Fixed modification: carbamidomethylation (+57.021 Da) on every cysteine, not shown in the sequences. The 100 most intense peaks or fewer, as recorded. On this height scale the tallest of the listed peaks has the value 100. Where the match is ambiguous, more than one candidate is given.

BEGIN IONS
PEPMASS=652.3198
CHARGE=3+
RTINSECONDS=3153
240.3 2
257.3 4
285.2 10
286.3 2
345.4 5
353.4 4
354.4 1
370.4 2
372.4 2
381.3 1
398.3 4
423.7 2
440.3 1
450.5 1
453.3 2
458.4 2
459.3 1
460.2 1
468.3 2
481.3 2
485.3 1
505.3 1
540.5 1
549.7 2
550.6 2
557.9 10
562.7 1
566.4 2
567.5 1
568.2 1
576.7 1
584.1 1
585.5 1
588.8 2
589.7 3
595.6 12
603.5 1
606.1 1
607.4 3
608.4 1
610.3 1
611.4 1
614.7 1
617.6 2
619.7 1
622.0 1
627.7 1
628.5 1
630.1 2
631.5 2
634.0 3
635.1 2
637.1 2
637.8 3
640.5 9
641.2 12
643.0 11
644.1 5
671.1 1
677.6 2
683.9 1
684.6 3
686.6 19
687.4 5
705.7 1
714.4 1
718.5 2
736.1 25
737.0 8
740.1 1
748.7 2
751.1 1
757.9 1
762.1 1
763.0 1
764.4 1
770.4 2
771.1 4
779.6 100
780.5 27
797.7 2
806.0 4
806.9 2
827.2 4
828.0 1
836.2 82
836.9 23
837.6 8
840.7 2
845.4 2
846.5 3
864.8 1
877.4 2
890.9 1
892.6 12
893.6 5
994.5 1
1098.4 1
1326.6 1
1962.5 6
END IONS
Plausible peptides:
1. GNIISVSADHDKEEDGIR | 99%
Modifications: none | Chemical formula: C80H131N25O32 | Mass error: -0.8 ppm | Intensity explained: 60% | Bond coverage: 11 of 17 | Measured neutral mass: 1953.938 Da | Stretches of unproven order: G1-N2, D9-H10, K12-E14, G16-R18
Assigned peaks:
257.3	a3
285.2	b3
345.4	y3
398.3	b4
423.7	y7++
481.3	y8++
557.9	y15+++
566.4	b6-H2O
567.5	b6-H2O iso1
595.6	y16+++
607.4	y10++
643.0	y11++
686.6	y12++
736.1	y13++
748.7	b14++
770.4	y14-H2O++
779.6	y14++
806.0	b15++
827.2	y15-H2O++
836.2	y15++
846.5	y7
892.6	y16++

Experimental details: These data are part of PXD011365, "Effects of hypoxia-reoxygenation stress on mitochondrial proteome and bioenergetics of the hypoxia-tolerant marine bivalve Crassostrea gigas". The biological source of the sample is Magallana gigas. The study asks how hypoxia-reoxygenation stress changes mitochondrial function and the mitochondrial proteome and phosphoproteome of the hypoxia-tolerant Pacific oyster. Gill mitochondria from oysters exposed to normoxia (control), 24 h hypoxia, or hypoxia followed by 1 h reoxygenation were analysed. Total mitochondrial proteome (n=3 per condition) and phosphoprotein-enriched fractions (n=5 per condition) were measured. Proteins were subjected to digestion with trypsin. Fragmented using CID. The fragment scans are low resolution (about ±0.5 m/z).